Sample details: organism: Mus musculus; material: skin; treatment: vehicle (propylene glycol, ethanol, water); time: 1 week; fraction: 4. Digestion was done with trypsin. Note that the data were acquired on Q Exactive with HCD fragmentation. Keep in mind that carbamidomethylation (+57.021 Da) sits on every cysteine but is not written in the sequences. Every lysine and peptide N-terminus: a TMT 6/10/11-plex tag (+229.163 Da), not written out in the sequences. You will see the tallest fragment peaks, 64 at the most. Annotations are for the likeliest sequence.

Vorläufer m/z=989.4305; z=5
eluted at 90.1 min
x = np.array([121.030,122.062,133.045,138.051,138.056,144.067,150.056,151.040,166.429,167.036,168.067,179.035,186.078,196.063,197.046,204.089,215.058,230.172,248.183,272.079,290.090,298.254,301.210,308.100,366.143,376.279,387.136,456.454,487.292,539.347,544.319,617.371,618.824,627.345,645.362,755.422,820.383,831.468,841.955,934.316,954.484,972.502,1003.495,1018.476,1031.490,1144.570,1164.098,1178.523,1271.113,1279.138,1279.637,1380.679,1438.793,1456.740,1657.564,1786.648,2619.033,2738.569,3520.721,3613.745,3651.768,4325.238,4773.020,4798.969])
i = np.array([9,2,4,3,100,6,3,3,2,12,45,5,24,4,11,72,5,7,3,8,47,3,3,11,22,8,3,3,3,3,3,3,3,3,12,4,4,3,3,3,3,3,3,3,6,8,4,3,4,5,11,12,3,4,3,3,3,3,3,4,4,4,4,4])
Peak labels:
  376.279 y1
  539.347 y2
  755.422 y4
  301.210 b1
  487.292 b2
  544.319 b3
  645.362 b4
  1031.490 b7
  1144.570 b8
  618.824 y9-NH3 2+
  627.345 b4-H2O
  617.371 a4
  1003.495 a7
  138.056 HexNAc fragment
  144.067 HexNAc fragment
  168.067 HexNAc-2H2O
  186.078 HexNAc-H2O
  204.089 HexNAc
  366.143 HexHexNAc
  1279.138 Y0 2+
  1380.679 Y1 2+
  387.136 internal-PCE
  133.045 Imm-C(cam)
  230.172 whole tag
  1279.637 Y0 2+ 13C
Call: AWGTPCELCPSVNTSEYK with an N-glycan of about 2385 Da, composition not settled, taking the precursor as the M+1 isotope peak
Certainty: 90%
Neutral mass: 4942.116 Da